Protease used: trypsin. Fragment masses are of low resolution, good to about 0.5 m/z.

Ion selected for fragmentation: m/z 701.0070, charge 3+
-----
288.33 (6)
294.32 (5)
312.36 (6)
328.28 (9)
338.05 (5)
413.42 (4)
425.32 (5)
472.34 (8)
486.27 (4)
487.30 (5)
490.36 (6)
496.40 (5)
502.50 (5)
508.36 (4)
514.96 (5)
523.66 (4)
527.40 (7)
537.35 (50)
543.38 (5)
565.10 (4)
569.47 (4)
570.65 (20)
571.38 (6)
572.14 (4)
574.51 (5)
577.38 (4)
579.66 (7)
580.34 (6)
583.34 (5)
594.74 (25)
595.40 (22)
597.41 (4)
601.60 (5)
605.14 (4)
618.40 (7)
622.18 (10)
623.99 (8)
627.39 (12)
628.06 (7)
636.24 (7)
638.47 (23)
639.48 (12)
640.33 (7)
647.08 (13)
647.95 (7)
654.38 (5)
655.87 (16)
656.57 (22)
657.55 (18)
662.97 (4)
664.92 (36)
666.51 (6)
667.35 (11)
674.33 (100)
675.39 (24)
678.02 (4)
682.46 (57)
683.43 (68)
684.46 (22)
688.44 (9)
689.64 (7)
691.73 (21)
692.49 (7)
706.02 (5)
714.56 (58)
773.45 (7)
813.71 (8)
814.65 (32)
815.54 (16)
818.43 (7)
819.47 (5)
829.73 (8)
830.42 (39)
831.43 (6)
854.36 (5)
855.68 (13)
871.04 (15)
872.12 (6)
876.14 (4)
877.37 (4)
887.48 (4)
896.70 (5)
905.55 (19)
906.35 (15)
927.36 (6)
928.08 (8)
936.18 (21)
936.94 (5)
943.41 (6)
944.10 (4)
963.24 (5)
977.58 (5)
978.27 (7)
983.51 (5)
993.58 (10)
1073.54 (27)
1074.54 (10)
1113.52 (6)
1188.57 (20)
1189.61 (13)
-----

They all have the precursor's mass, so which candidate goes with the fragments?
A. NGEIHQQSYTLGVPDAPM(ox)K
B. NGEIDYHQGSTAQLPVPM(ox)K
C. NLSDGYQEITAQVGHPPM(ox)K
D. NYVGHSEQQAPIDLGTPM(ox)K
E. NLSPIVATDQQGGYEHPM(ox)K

A - NGEIHQQSYTLGVPDAPM(ox)K. Looking at matched b and y ions, we get 16 for A, 8 for B, 9 for C, 7 for D and 9 for E.

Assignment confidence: 98%
Peak assignments: 577.38: y5; 674.33: y6; 773.45: y7; 830.42: y8; 943.41: y9; 472.34: y9++; 664.92: b12++; 714.56: b13++; 627.39: b11-H2O++; 655.87: b12-H2O++; 675.39: y6 isotope; 831.43: y8 isotope